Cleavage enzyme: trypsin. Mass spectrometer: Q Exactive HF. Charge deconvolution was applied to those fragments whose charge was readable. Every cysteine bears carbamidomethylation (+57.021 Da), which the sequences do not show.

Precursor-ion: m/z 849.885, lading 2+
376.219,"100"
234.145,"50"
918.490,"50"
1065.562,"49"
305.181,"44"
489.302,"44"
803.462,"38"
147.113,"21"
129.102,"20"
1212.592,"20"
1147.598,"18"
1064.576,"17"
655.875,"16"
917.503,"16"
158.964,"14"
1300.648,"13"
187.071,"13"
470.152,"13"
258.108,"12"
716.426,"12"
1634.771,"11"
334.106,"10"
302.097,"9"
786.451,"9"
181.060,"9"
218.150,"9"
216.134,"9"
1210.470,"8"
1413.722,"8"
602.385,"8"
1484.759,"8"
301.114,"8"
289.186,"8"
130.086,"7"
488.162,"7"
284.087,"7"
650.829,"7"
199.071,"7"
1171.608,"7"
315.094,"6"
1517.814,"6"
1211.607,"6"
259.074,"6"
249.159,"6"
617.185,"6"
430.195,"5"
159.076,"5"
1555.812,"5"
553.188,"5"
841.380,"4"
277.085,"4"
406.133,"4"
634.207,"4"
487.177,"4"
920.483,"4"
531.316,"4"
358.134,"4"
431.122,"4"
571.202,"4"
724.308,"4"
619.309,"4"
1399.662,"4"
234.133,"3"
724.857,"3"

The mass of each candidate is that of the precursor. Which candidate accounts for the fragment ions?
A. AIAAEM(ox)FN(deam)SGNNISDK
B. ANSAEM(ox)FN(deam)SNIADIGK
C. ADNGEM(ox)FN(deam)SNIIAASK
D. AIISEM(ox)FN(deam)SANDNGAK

The peptide is ADNGEM(ox)FN(deam)SNIIAASK (C). Matched b and y ions by option: 1 for A, 1 for B, 17 for C and 2 for D.

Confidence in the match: fairly high, 95%
Matched peaks:
y4	376.219
y2	234.145
y9	918.490
y10	1065.562
y3	305.181
y5	489.302
y8	803.462
y1	147.113
y1-H2O	129.102
y11	1212.592
b2	187.071
b5-NH3	470.152
y7	716.426
internal GEM(ox)	334.106
y2-H2O	216.134
b11	1210.470
y6	602.385
b3	301.114
y1-NH3	130.086
b3-NH3	284.087
internal EM(ox)-H2O	259.074
b6-NH3	617.185
internal N(deam)SNI	430.195
a2	159.076
internal EM(ox)	277.085
b6	634.207
b5	487.177
b4	358.134